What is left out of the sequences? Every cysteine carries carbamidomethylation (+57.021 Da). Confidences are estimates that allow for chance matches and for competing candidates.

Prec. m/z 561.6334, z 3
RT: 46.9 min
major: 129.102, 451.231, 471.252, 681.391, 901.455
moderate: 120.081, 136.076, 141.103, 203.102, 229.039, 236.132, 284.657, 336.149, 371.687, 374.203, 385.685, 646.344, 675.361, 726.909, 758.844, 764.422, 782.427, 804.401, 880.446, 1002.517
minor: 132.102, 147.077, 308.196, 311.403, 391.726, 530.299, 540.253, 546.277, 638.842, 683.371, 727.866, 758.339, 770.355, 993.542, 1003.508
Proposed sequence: KSSAPPITPECRQVL - very strong, 99%
Molecular formula: C72H123N21O23S | Calculated monoisotopic mass: 1681.8821 Da | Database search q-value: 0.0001 | Neutral mass: 1681.878 Da | Residues the ladder does not order: K1-A4, C11-V14
Fragment matches:
ion	m/z
y7	901.455
b7	681.391
y7 2+	451.231
b5	471.252
y6	804.401
y5	675.361
b4	374.203
b6 2+	284.657
b5 2+	236.132
b8-H2O	764.422
y11-H2O 2+	646.344
internal-PPI	308.196
internal-PECRQV	770.355
b8 2+	391.726
y1	132.102

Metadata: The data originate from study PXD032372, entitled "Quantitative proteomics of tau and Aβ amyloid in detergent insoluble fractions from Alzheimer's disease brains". The specimen is from Homo sapiens. Sample details: material: frontal cortex; clinical group: Alzheimer's disease. The protein sample was treated with Lys-N for digestion. MS instrument: Orbitrap Eclipse | fragmentation: HCD.